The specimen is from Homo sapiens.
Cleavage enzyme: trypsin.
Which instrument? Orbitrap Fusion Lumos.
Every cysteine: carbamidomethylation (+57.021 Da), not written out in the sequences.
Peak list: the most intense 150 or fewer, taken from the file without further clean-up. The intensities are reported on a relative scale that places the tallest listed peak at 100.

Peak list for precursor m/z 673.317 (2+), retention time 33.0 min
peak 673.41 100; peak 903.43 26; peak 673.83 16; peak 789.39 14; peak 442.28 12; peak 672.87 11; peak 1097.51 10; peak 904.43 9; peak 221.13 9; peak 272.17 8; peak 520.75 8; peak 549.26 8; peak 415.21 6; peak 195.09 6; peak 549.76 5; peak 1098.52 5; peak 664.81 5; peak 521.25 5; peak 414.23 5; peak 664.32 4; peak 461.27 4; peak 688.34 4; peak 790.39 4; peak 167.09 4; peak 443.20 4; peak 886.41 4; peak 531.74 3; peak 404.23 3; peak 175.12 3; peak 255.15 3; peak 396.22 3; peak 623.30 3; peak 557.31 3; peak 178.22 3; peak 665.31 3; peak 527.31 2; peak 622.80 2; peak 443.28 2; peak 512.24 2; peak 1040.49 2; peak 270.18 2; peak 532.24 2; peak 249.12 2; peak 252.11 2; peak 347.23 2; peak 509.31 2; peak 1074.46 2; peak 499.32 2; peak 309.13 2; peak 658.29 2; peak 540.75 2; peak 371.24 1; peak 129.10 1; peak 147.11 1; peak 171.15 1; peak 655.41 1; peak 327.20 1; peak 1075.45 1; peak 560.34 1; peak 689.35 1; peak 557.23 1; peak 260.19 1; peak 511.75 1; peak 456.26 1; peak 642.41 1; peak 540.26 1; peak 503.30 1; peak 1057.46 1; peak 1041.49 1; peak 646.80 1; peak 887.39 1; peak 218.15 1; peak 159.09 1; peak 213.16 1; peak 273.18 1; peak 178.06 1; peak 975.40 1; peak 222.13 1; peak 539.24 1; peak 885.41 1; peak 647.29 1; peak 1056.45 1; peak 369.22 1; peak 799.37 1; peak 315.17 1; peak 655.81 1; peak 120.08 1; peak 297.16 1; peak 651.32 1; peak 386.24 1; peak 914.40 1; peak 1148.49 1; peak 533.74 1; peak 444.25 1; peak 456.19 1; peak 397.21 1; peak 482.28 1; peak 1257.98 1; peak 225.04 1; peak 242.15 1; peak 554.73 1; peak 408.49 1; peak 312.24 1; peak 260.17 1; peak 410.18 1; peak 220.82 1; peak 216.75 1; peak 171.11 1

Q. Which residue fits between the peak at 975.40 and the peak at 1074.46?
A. Delta = 99.06; match: valine (V) (residue mass 99.07).

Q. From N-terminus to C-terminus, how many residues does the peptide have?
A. Number of residues: 12.

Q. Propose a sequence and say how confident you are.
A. TFGHNTMDAVPR - almost certain

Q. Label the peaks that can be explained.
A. 120.08 is immonium F | 167.09 is internal-GH-CO | 171.11 is internal-AV | 175.12 is y1 | 195.09 is internal-GH | 221.13 is a2 | 222.13 is a2 13C | 249.12 is b2 | 252.11 is internal-HN | 255.15 is y2-NH3 | 272.17 is y2 | 273.18 is y2 13C | 309.13 is internal-GHN | 371.24 is y3 | 410.18 is internal-GHNT | 415.21 is a4 | 442.28 is y4 | 443.20 is b4 | 443.28 is y4 13C | 511.75 is y9-H2O(2+) | 512.24 is y9-NH3(2+) | 520.75 is y9(2+) | 521.25 is y9(2+) 13C | 539.24 is b5-H2O | 540.26 is y10-H2O(2+) | 540.75 is y10-NH3(2+) | 549.26 is y10(2+) | 549.76 is y10(2+) 13C | 557.31 is y5 | 622.80 is y11(2+) | 623.30 is y11(2+) 13C | 658.29 is b6 | 664.32 is p-H2O(2+) | 664.81 is p-NH3(2+) | 665.31 is p-NH3(2+) 13C | 688.34 is y6 | 789.39 is y7 | 790.39 is y7 13C | 886.41 is y8-NH3 | 903.43 is y8 | 904.43 is y8 13C | 975.40 is b9 | 1040.49 is y9 | 1041.49 is y9 13C | 1056.45 is b10-H2O | 1057.46 is b10-H2O 13C | 1074.46 is b10 | 1075.45 is b10 13C | 1097.51 is y10 | 1098.52 is y10 13C